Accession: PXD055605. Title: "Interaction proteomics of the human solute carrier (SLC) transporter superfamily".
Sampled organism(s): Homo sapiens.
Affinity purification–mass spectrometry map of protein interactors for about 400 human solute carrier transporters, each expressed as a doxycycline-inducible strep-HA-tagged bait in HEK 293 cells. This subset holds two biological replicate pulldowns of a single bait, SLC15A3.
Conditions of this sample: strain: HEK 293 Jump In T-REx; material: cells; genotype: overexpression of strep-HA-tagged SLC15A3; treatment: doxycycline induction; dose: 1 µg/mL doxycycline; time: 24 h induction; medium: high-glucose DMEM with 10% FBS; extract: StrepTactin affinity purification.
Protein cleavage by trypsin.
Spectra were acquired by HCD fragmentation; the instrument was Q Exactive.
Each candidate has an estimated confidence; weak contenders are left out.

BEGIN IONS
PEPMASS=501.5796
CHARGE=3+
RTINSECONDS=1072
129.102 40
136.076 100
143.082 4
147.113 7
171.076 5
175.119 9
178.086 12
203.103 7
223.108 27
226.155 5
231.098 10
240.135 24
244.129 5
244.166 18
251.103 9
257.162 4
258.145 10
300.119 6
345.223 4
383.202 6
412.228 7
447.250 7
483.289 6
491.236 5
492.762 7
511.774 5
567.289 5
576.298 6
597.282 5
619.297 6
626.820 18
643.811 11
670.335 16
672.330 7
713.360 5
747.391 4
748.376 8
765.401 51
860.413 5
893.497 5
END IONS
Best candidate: YSTEEKPQQHQK [0.99]
Formula: C64H99N19O23
Calculated mass: 1501.7161 Da
Share of listed intensity explained: 73%
Specificity: one end was not made by the enzyme
Labelled peaks: 129.102 is y1-H2O | 136.076 is immonium Y | 147.113 is y1 | 203.103 is TE-CO internal | 223.108 is a2 | 226.155 is KP internal | 231.098 is TE internal | 251.103 is b2 | 257.162 is y2-H2O | 258.145 is y2-NH3 | 383.202 is y6++ | 412.228 is y3 | 447.250 is y7++ | 491.236 is PQQH internal | 511.774 is y8++ | 567.289 is y9-H2O++ | 576.298 is y9++ | 619.297 is PQQHQ internal | 626.820 is y10++ | 670.335 is y11++ | 748.376 is y6-NH3 | 765.401 is y6 | 893.497 is y7